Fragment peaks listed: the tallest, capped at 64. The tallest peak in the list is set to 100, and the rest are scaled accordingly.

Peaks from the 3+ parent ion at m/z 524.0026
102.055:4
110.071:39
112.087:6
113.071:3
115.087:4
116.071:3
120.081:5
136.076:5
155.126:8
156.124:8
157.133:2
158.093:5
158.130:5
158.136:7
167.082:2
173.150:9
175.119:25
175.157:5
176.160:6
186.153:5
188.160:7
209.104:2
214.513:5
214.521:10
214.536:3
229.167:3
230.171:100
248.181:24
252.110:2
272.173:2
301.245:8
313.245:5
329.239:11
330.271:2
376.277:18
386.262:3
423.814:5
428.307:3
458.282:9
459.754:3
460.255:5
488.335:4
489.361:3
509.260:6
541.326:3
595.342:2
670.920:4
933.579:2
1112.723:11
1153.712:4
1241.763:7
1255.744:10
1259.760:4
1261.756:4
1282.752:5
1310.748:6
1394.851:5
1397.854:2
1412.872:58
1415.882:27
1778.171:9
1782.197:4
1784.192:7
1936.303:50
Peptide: [TMT6plex]-VEHEK[TMT6plex]LK[TMT6plex] (very likely); or [TMT6plex]-VEHEK[TMT6plex]IK[TMT6plex] (long shot)
The sequence fits with Ile and with Leu.
Mods: a TMT 6/10/11-plex tag on the N-terminus, a TMT 6/10/11-plex tag on K5 and a TMT 6/10/11-plex tag on K7
Elemental formula: C63[13C]12H127N14[15N]3O18
Precursor mass error: +0.1 ppm
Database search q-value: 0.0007
Order not shown by the fragments: none
Assigned peaks under the best match: 102.06 -> immonium E, 110.07 -> immonium H, 230.17 -> whole tag, 301.25 -> a1, 329.24 -> b1, 376.28 -> y1, 423.81 -> y3++, 458.28 -> b2, 488.34 -> y4++, 489.36 -> y2, 541.33 -> b5++, 595.34 -> b3, 1112.72 -> y5, 1241.76 -> y6

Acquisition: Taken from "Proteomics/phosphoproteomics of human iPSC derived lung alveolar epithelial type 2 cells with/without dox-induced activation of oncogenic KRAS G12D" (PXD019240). The sample under study is from Homo sapiens. The sample: strain: iPSC line with NKX2-1 GFP and SFTPC tdTomato reporters; material: iPSC-derived alveolar epithelial type 2 cells; genotype: doxycycline-inducible KRAS G12D in AAVS1; extract: whole proteome; tmt mix: doxycycline vs vehicle. The proteins underwent trypsin digestion. The mass spectrometer was Q Exactive HF-X. Charge deconvolution was applied to those fragments whose charge was readable.